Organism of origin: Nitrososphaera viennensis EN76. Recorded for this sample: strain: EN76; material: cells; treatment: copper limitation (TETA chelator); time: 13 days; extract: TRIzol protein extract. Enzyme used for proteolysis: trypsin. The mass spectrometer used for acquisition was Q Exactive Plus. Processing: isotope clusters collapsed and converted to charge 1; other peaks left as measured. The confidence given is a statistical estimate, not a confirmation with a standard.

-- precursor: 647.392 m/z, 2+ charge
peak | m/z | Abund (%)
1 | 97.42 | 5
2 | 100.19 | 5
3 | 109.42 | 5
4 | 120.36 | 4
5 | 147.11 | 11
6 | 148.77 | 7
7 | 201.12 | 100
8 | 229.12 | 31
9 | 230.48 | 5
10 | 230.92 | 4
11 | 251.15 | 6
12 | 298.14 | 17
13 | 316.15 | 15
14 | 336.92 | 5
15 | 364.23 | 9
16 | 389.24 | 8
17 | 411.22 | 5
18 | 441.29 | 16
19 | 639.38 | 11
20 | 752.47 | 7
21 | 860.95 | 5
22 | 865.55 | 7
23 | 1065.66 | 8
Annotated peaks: 201.12 [a2], 229.12 [b2], 298.14 [b3-H2O], 316.15 [b3], 639.38 [y5], 147.11 [y1], 364.23 [internal LLH], 1065.66 [y9], 389.24 [y3], 752.47 [y6], 865.55 [y7], 251.15 [internal LH], 411.22 [b4-H2O]
Candidates, best first:
#1 DLSLLLHLLEK | almost certain
Modified residues: none | Formula: C60H104N14O17 | Calculated monoisotopic mass: 1292.7704 Da | Explained intensity: 79% | Bonds covered: 7 of 10 | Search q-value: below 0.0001 | Measured neutral mass: 1292.769 Da | Residues the ladder does not order: D1-L2, H7-L8, L9-E10